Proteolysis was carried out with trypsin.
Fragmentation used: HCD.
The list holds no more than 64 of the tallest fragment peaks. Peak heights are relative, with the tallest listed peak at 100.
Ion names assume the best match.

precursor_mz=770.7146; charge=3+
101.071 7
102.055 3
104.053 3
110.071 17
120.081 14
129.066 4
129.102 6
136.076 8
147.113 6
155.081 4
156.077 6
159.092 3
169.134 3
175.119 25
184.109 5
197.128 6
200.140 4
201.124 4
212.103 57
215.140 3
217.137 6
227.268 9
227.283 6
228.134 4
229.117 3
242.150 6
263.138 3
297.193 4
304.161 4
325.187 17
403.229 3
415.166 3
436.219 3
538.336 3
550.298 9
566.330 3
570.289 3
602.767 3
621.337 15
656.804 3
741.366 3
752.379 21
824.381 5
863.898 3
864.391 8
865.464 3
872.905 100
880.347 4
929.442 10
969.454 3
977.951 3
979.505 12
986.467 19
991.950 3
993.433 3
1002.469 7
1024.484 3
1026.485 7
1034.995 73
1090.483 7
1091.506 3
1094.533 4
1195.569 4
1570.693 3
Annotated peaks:
ion	m/z
y1+ +R	175.119
y2+ +E	304.161
y3+ +V	403.229
y4+ +F	550.298
y5+ +A	621.337
y6+ +M	752.379
y7+ +L	865.464
y8+ +N	979.505
y9+ +D	1094.533
y10+ +T	1195.569
y14++	824.381
y15++ +P	872.905
y16++ +I	929.442
y17++ +N	986.467
y18++ +P	1034.995
b2+ +GA	129.066
b3+ +L	242.150
b6+ +PNI	566.330
b10+	1002.469
y15-H2O++	863.898
y15-NH3++	864.391
y17-NH3++	977.951
y18-NH3++	1026.485
b5-NH3+	436.219
a2+	101.071
a6+	538.336
internal PG	155.081
internal PN-CO	184.109
internal LT-H2O	197.128
internal NI-CO	200.140
internal VE-CO	201.124
internal PN	212.103
internal LT	215.140
internal NI	228.134
internal VE	229.117
internal LPN	325.187
immonium E	102.055
immonium M	104.053
immonium F	120.081
Match: GALPNIPGMELTDNLMAFVER with a sodium ion in place of a proton (+21.982 Da) (unlocalised) (probable, 90%)